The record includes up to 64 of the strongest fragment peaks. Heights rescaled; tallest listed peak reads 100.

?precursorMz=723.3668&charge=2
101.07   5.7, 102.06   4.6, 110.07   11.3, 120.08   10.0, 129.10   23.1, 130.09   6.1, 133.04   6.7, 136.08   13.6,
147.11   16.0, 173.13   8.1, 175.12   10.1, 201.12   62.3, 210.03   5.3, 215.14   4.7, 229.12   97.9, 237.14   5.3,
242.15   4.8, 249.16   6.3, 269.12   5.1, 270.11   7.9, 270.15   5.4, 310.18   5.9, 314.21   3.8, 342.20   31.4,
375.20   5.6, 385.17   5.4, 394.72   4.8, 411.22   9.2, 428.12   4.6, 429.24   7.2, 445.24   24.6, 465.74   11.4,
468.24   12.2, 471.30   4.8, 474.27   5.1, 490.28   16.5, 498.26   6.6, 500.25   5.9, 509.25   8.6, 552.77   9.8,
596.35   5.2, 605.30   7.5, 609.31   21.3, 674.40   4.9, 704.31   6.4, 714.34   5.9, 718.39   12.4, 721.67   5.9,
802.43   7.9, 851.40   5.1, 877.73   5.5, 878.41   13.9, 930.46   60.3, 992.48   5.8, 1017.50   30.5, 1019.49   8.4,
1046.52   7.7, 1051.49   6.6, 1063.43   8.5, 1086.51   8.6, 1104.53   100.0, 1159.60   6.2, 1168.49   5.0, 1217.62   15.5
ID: DLISSPDIHGTYK
Reliability: firm, 99%
Could also be: none close
Mods: none | Formula: C64H100N16O22 | Calculated mass: 1444.7198 Da | Precursor error: -0.5 ppm | Share of listed intensity explained: 67% | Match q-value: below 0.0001 | Species: Homo sapiens | Measured neutral mass: 1444.719 Da | Cleavage: one end was not made by the enzyme
Assignments: 110.07 is immonium H | 129.10 is y1-H2O | 130.09 is y1-NH3 | 136.08 is immonium Y | 147.11 is y1 | 201.12 is a2 | 229.12 is b2 | 310.18 is y2 | 314.21 is a3 | 342.20 is b3 | 411.22 is y3 | 429.24 is b4 | 465.74 is y8^2 | 468.24 is y4 | 498.26 is b5-H2O | 500.25 is y9-H2O^2 | 509.25 is y9^2 | 552.77 is y10^2 | 605.30 is y5 | 609.31 is y11^2 | 930.46 is y8 | 1017.50 is y9 | 1086.51 is y10-H2O | 1104.53 is y10 | 1217.62 is y11

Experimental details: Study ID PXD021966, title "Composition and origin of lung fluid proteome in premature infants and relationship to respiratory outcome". Species sampled: Homo sapiens. Sample details: material: tracheal aspirate; clinical group: intubated premature infant with lung injury. Digested with trypsin. Instrument = Q Exactive; fragmentation = HCD.